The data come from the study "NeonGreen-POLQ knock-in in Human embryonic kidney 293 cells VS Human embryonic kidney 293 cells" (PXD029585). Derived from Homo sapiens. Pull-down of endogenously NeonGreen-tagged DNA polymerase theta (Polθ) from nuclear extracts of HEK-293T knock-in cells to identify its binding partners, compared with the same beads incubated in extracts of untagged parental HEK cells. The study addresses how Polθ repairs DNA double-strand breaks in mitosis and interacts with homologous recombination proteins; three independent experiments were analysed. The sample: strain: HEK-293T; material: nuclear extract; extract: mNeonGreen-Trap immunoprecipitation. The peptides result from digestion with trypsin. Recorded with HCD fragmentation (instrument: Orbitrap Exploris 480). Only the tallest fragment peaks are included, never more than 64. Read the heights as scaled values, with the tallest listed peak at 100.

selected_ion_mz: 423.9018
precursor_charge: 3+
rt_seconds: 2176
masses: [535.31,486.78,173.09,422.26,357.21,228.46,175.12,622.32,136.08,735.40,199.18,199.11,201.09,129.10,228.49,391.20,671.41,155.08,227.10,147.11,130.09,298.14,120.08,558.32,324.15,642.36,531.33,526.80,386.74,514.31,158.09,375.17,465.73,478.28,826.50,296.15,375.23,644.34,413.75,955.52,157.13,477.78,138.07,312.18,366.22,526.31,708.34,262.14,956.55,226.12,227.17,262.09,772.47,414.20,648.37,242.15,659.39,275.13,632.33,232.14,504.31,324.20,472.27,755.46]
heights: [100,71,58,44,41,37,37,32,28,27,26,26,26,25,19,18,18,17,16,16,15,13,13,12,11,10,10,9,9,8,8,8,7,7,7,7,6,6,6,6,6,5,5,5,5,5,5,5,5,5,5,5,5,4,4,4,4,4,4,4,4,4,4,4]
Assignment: AEPEALQSLRR, probability 99%
Calculated monoisotopic mass: 1268.6837 Da; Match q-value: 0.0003; From protein: MSL complex subunit 3 (MSL3, Q8N5Y2); Residues: 340-350; Neutral mass: 1268.684 Da
Identified fragments:
y1	175.12
y4	531.33
y5	659.39
y6	772.47
y6^2	386.74
y7^2	422.26
y8^2	486.78
y9^2	535.31
y9^3	357.21
b2	201.09
b3	298.14
y1-NH3	158.09
y4-NH3	514.31
y5-NH3	642.36
y6-NH3	755.46
y7-NH3	826.50
y7-NH3^2	413.75
y8-NH3	955.52
y8-H2O^2	477.78
y9-H2O^2	526.31
y9-NH3^2	526.80
a2	173.09
internal EP-CO	199.11
internal EP	227.10